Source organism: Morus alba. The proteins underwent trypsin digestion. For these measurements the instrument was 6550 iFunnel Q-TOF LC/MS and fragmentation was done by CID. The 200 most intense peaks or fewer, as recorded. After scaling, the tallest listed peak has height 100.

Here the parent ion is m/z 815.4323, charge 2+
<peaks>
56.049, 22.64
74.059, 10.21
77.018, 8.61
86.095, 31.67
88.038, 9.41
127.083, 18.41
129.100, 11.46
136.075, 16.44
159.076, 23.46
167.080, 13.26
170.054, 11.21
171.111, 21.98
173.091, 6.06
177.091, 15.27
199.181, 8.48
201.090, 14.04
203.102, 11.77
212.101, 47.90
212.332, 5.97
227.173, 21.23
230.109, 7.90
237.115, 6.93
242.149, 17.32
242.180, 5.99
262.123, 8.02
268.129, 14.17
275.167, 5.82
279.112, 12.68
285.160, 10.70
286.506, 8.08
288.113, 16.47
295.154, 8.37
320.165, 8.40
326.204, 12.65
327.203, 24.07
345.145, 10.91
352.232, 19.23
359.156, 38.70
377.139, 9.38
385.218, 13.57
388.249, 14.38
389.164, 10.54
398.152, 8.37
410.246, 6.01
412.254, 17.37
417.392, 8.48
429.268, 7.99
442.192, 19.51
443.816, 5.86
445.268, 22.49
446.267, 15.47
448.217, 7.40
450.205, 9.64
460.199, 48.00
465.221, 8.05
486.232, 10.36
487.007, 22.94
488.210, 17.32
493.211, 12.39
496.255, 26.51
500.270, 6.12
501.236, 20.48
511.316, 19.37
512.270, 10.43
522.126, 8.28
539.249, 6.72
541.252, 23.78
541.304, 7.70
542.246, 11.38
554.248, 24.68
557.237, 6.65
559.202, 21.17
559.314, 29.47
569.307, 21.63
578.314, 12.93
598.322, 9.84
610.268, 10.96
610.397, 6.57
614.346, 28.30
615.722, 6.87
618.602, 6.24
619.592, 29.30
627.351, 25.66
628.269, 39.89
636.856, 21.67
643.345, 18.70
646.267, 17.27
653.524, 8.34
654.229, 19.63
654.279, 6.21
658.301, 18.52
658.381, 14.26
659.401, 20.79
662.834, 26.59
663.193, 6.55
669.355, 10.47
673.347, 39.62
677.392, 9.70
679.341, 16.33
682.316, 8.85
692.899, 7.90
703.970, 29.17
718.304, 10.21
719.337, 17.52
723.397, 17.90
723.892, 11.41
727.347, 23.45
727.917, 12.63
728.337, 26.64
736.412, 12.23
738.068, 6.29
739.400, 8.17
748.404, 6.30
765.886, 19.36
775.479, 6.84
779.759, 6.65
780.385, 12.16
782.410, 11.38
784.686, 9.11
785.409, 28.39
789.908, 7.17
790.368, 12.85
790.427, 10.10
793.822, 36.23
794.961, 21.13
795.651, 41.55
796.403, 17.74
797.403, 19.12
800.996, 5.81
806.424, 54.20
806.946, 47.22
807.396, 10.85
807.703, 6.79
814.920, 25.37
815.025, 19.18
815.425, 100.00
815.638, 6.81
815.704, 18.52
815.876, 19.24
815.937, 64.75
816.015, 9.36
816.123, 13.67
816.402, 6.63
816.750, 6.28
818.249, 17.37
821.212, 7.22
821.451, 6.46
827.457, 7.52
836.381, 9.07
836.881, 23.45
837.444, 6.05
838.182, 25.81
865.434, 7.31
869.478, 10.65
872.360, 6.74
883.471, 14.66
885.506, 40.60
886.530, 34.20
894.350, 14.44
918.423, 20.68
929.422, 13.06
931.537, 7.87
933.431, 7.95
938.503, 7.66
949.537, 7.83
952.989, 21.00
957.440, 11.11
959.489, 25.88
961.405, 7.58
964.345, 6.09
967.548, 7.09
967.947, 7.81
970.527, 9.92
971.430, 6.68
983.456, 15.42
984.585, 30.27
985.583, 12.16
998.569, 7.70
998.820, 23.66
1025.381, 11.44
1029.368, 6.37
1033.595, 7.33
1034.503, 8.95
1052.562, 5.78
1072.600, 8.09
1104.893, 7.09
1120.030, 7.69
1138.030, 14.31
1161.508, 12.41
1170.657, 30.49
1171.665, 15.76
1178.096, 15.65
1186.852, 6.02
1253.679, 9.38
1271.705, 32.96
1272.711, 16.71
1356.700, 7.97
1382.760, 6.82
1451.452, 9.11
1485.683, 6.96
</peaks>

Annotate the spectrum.
* 275.167 = y2+ +QK
* 388.249 = y3+ +L
* 445.268 = y4+ +G
* 559.314 = y5+ +N
* 658.381 = y6+ +V
* 885.506 = y8+ +NL
* 984.585 = y9+ +V
* 1170.657 = y10+ +W
* 1271.705 = y11+ +T
* 736.412 = y13++ +AE
* 159.076 = b2+ +AS
* 230.109 = b3+ +A
* 359.156 = b4+ +E
* 460.199 = b5+ +T
* 646.267 = b6+ +W
* 129.100 = y1-H2O+
* 967.548 = y9-NH3+
* 1253.679 = y11-H2O+
* 627.351 = y11-H2O++
* 1382.760 = y12-H2O+
* 212.101 = b3-H2O+
* 442.192 = b5-H2O+
* 628.269 = b6-H2O+
* 727.347 = b7-H2O+
* 806.424 = prec-H2O++
* 815.425 = prec++
* 327.203 = VNL internal
* 389.164 = SAET internal
* 488.210 = AETW internal
* 74.059 = Imm-T
* 86.095 = Imm-L/I
* 985.583 = y9+ 13C
* 1171.665 = y10+ 13C
* 1272.711 = y11+ 13C

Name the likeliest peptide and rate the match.
1. ASAETWVNLVNGLQK - 99%

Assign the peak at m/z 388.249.
The peak at m/z 388.249 belongs to y3+, i.e. the last 3 residues (LQK), charge 1+.

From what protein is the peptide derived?
beta-glucosidase (L484_009351, W9RE06, Morus notabilis), residues 109 to 123.

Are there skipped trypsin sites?
The peptide contains none.